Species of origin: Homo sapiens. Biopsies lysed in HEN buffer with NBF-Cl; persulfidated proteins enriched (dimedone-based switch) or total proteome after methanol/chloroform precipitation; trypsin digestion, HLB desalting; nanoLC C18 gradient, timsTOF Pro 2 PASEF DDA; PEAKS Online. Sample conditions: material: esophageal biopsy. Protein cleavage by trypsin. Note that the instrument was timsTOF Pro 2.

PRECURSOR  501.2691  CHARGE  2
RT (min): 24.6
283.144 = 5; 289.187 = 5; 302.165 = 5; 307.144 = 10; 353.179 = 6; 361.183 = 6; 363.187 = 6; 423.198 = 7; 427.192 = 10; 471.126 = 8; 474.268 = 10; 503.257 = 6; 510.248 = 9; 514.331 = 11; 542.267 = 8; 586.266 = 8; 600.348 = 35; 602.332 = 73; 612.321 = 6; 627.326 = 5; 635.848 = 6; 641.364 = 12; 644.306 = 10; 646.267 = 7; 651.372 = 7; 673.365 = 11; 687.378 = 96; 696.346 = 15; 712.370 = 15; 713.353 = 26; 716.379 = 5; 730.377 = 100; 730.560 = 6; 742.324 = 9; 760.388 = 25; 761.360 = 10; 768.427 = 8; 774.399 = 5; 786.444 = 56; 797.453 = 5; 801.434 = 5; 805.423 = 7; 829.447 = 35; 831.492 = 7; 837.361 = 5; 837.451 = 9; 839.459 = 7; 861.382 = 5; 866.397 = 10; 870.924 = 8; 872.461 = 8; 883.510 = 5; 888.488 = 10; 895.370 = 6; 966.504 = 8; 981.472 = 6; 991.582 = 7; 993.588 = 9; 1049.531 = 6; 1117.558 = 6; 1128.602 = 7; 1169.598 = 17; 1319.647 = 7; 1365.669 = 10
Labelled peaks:
y_3	361.183
y_4	474.268
y_5	602.332
y_6	730.377
y_7	829.447
b_6	641.364
y_6-H2O	712.370
y_6-NH3	713.353
Candidates:
1) ATVQQLEGR (secure)
PTMs: none; Calculated monoisotopic mass: 1000.5302 Da; Bond coverage: 5 of 8; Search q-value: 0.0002; Source protein: Fatty acid-binding protein 5 (FABP5, Q01469); Location: 2-10; Observed mass: 1000.524 Da; Order not fixed by the main ion series: A1-T2, E7-R9